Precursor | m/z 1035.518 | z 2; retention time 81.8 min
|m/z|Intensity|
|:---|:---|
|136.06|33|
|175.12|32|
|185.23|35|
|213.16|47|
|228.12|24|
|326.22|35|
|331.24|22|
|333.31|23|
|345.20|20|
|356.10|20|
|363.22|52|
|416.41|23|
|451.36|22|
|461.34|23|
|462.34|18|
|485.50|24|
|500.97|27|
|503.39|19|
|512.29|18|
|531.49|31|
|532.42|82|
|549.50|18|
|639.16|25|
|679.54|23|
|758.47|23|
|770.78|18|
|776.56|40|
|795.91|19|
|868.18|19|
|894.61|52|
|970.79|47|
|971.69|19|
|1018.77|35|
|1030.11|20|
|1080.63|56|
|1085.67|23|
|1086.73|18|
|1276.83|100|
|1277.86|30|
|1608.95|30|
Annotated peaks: y1 +R 175.12, y3 +YL 451.36, y5 +ID 679.54, y8 +GGT 894.61, y9 +W 1080.63, y11 +PV 1276.83, y11(2+) 639.16, y15 1608.95, b3 +VGA 228.12, b6 +YAS 549.50, y15-18(2+) 795.91, b6-18 531.49, b9-18 776.56, a4 363.22, Y immonium 136.06, y11 13C 1277.86
Likeliest peptide: VGAYASSGTPVWGGTIDYLR
Chance of being right: 0.90
Modifications: none | Theoretical neutral mass: 2069.0218 Da | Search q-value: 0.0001 | Precursor neutral mass: 2069.021 Da | Order taken from the database: V1-A3, Y4-A5, S7-T9, P10-V11, G13-T15, I16-D17, Y18-L19

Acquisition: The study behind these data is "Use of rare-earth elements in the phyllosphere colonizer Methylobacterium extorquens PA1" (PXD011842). Biological source: Methylorubrum extorquens PA1. Sample details: strain: PA1; material: bacterial cells. Digestion was done with trypsin. Instrument = Orbitrap Fusion; fragmentation = HCD. Fragment m/z values are accurate only to about 0.5.